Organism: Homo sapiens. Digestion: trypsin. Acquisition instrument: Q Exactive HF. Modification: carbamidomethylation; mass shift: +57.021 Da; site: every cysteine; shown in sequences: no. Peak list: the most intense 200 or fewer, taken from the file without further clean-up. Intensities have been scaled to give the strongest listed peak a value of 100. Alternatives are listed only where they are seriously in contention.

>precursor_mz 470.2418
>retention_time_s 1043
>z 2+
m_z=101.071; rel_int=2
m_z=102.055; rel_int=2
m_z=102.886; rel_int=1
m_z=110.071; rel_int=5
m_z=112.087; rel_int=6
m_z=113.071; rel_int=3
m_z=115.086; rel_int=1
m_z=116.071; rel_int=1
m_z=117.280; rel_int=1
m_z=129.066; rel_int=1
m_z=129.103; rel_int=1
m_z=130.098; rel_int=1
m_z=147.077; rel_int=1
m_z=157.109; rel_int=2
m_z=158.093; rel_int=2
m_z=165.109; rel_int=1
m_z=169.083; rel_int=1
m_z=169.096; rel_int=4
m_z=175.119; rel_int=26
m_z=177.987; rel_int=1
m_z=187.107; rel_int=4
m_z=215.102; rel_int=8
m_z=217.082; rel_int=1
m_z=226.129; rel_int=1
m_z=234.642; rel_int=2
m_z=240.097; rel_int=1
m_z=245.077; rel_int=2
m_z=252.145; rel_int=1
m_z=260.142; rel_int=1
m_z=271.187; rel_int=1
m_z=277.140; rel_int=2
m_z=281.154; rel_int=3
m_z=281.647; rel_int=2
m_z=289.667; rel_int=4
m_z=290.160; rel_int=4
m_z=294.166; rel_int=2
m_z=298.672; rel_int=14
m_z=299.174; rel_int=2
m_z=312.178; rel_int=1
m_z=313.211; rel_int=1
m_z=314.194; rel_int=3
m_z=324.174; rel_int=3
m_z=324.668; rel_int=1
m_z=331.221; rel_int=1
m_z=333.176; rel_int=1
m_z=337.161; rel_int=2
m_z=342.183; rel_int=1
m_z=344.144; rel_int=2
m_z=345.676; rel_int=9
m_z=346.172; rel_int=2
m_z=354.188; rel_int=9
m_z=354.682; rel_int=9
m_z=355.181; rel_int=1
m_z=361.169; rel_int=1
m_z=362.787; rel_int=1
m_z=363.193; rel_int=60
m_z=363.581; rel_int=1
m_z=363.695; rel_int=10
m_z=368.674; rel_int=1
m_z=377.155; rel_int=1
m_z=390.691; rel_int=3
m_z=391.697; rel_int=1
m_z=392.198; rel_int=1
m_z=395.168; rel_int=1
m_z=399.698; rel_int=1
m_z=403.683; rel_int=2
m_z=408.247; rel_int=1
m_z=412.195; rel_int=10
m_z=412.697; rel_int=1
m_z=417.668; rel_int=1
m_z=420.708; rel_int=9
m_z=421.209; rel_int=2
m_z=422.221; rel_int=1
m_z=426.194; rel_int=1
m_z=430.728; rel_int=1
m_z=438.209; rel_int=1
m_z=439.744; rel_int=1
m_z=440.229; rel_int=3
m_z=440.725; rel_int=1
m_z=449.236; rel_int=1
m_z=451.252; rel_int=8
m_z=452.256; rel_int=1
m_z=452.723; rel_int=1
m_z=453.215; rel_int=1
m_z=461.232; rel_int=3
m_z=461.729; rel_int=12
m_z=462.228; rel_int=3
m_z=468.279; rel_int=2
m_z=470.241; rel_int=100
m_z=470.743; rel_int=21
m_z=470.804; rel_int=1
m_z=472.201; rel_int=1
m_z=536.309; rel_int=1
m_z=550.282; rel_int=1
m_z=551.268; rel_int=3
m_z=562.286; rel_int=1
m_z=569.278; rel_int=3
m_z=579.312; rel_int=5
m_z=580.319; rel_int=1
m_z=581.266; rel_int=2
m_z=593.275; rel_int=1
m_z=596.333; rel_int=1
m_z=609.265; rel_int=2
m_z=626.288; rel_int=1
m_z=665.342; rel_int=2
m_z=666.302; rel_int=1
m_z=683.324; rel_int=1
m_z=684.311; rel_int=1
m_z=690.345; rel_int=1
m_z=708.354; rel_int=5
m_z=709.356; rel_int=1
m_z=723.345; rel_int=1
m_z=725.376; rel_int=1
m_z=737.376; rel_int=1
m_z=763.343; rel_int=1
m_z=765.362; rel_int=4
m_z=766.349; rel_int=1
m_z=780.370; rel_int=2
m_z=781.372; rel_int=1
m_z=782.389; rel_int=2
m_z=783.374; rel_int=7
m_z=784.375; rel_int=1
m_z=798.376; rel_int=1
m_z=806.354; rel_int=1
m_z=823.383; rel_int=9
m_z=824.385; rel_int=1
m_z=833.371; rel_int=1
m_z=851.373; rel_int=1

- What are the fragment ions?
  175.119 [y1 +R]; 331.221 [y2 +R]; 468.279 [y3 +H]; 596.333 [y4 +Q]; 298.672 [y4++]; 725.376 [y5 +E]; 363.193 [y5++]; 420.708 [y6++ +D]; 215.102 [b2 +VD]; 344.144 [b3 +E]; 472.201 [b4 +Q]; 609.265 [b5 +H]; 765.362 [b6 +R]; 157.109 [y1-H2O]; 158.093 [y1-NH3]; 313.211 [y2-H2O]; 314.194 [y2-NH3]; 451.252 [y3-NH3]; 579.312 [y4-NH3]; 290.160 [y4-NH3++]; 708.354 [y5-NH3]; 354.188 [y5-H2O++]; 354.682 [y5-NH3++]; 823.383 [y6-NH3]; 412.195 [y6-NH3++]; 187.107 [a2]; 581.266 [a5]; 461.232 [p-H2O++]; 461.729 [p-NH3++]; 470.241 [p++]; 217.082 [int(DE-CO)]; 245.077 [int(DE)]; 294.166 [int(HR)]; 377.155 [int(EQH-H2O)]; 395.168 [int(EQH)]; 551.268 [int(EQHR)]; 101.071 [imm Q]; 102.055 [imm E]; 110.071 [imm H]; 112.087 [imm R-NH3]; 299.174 [y4++ isotope]; 355.181 [y5-NH3++ isotope]; 363.695 [y5++ isotope]; 412.697 [y6-NH3++ isotope]; 421.209 [y6++ isotope]; 452.256 [y3-NH3 isotope]; 462.228 [p-NH3++ isotope]; 470.743 [p++ isotope]; 580.319 [y4-NH3 isotope]; 709.356 [y5-NH3 isotope]; 824.385 [y6-NH3 isotope]

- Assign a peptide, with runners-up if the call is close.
  1. VDEQHRR (prob. 0.99)

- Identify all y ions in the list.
  y1, y2, y3, y4, y5 and y6.

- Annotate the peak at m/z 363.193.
  Identity of m/z 363.193: y5++ - the last 5 residues (EQHRR), charge 2+.

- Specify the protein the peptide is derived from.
  Hydroxymethylglutaryl-CoA synthase, mitochondrial (HMGCS2, P54868), residues 495 to 501.